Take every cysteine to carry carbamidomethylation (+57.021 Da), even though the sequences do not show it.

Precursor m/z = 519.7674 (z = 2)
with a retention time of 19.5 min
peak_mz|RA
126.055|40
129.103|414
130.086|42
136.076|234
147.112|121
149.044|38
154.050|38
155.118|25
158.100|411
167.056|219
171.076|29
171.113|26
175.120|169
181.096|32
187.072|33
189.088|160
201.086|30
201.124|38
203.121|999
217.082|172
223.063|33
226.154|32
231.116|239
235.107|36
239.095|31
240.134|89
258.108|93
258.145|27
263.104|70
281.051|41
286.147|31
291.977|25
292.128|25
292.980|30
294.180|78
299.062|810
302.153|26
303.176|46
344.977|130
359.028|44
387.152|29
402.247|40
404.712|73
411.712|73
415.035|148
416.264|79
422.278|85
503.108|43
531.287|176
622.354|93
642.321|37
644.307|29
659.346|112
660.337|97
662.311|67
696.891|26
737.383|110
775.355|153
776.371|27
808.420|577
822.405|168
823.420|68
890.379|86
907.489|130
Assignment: MVADAEKFK
Certainty: very strong
Mods: none; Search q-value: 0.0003; Protein: Heat shock cognate 70 kDa protein 1 (hspB, P36415); Protein's organism: Dictyostelium discoideum; Measured neutral mass: 1037.520 Da; Residues whose order the peaks leave open: A5-E6
Explained peaks: 147.11 [y1] | 294.18 [y2] | 422.28 [y3] | 622.35 [y5] | 737.38 [y6] | 808.42 [y7] | 404.71 [y7 2+] | 907.49 [y8] | 231.12 [b2] | 302.15 [b3] | 129.10 [y1-H2O] | 130.09 [y1-NH3] | 203.12 [a2] | 258.11 [int. ADA] | 387.15 [int. ADAE]
Further peaks fit a co-eluting peptide: FDDEEVQR, 2+, precursor 519.23. Ions: 175.12 [y1] | 263.10 [b2] | 303.18 [y2] | 402.25 [y3] | 531.29 [y4] | 775.36 [y6] | 890.38 [y7]

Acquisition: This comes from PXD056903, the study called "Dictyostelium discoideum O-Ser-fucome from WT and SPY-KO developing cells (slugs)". The analysed material came from Dictyostelium discoideum. Digest: trypsin. Spectra from Q Exactive Plus, fragmentation method HCD.